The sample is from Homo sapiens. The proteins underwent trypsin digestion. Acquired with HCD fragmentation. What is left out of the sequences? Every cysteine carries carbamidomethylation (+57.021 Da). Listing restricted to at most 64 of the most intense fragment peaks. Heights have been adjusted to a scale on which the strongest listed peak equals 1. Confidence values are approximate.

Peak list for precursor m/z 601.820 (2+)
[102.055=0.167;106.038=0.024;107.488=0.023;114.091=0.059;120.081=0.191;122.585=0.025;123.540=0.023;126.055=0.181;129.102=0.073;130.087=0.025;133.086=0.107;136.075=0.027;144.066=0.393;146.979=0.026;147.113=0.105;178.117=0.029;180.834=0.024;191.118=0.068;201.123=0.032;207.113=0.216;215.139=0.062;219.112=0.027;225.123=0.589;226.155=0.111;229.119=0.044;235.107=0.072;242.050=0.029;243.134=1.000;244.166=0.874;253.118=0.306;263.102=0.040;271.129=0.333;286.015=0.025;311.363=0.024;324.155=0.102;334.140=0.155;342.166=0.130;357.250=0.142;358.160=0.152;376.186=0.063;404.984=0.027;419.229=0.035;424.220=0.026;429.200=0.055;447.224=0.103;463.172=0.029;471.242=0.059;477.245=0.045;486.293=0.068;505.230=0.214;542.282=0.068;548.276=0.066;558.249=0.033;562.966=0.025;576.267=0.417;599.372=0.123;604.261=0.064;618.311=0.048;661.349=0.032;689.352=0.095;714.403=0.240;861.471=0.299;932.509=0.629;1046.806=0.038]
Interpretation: (+42.01)-EVAFDLEIPK (99%)
Modified residues: acetylation on the N-terminus | Bond coverage: 8 of 9 | Taxon: Homo sapiens | Measured neutral mass: 1201.625 Da
Fragment ions:
102.06	imm E
120.08	imm F
129.10	y1-H2O
130.09	y1-NH3
144.07	a1
147.11	y1
191.12	int AF-CO
201.12	int DL-CO
219.11	int AF
226.16	y2-H2O
229.12	int DL
235.11	int FD-CO
243.13	a2
244.17	y2
253.12	b2-H2O
263.10	int FD
271.13	b2
324.16	b3-H2O
334.14	int AFD
342.17	b3
357.25	y3
358.16	int DLE
376.19	int FDL
447.22	int AFDL
471.24	int DLEI
486.29	y4
505.23	int FDLE
576.27	a5
599.37	y5
604.26	b5
714.40	y6
861.47	y7
932.51	y8